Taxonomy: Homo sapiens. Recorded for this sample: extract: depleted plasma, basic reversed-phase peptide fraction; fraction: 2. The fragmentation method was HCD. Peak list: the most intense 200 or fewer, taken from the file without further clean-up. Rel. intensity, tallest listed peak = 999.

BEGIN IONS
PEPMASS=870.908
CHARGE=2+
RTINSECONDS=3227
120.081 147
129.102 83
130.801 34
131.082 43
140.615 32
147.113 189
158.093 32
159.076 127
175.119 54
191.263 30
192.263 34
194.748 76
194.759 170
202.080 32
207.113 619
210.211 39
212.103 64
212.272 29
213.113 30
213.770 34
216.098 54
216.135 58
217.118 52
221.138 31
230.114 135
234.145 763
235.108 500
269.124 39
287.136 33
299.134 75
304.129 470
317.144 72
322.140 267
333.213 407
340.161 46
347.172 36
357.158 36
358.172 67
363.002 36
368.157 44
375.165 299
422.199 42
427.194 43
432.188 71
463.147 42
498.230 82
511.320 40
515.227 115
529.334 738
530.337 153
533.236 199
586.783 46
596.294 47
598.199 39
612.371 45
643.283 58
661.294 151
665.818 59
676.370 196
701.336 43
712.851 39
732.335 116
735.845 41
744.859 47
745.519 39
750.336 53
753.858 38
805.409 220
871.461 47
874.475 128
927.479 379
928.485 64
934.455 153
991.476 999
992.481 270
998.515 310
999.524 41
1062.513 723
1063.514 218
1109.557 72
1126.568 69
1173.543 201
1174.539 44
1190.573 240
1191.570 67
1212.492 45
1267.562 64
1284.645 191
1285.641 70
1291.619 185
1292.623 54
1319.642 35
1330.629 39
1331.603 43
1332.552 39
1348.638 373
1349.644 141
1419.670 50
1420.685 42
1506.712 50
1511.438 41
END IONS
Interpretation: SFSAGTQAGEEM(ox)PVVSK
Confidence: 99%
Modifications: oxidation on M12 | Chemical formula: C73H117N19O28S | Share of listed intensity explained: 86% | Bond coverage: 14 of 16
Fragment matches: imm F = 120.08 | y1-H2O = 129.10 | int. SA-CO = 131.08 | y1 = 147.11 | int. SA = 159.08 | a2 = 207.11 | int. TQ-H2O = 212.10 | int. SAG = 216.10 | y2-H2O = 216.14 | y2-NH3 = 217.12 | int. TQ = 230.11 | y2 = 234.15 | b2 = 235.11 | int. GTQ-H2O = 269.12 | int. GTQ = 287.14 | b3-H2O = 304.13 | int. SAGT = 317.14 | b3 = 322.14 | y3 = 333.21 | int. AGTQ = 358.17 | b4-H2O = 375.17 | b5-H2O = 432.19 | int. GEEM(ox) = 463.15 | y5-H2O = 511.32 | y5 = 529.33 | y5 M+1 = 530.34 | b6-H2O = 533.24 | y11-H2O(2+) = 586.78 | y6-CH4SO = 612.37 | b7-H2O = 661.29 | y13-H2O(2+) = 665.82 | y6 = 676.37 | y14-H2O(2+) = 701.34 | b8-H2O = 732.34 | y15-H2O(2+) = 744.86 | b8 = 750.34 | y15(2+) = 753.86 | y7 = 805.41 | y9-CH4SO = 927.48 | y9-CH4SO M+1 = 928.49 | y8 = 934.46 | y9 = 991.48 | y9 M+1 = 992.48 | y10-CH4SO = 998.52 | y10-CH4SO M+1 = 999.52 | y10 = 1062.51 | y10 M+1 = 1063.51 | y11-CH4SO = 1126.57 | y11-NH3 = 1173.54 | y11-NH3 M+1 = 1174.54 | y11 = 1190.57 | y11 M+1 = 1191.57 | b12 = 1212.49 | y13-CH4SO = 1284.65 | y13-CH4SO M+1 = 1285.64 | y12 = 1291.62 | y12 M+1 = 1292.62 | y13-H2O = 1330.63 | y13-NH3 = 1331.60 | y13 = 1348.64 | y13 M+1 = 1349.64 | y14 = 1419.67 | y14 M+1 = 1420.69 | y15 = 1506.71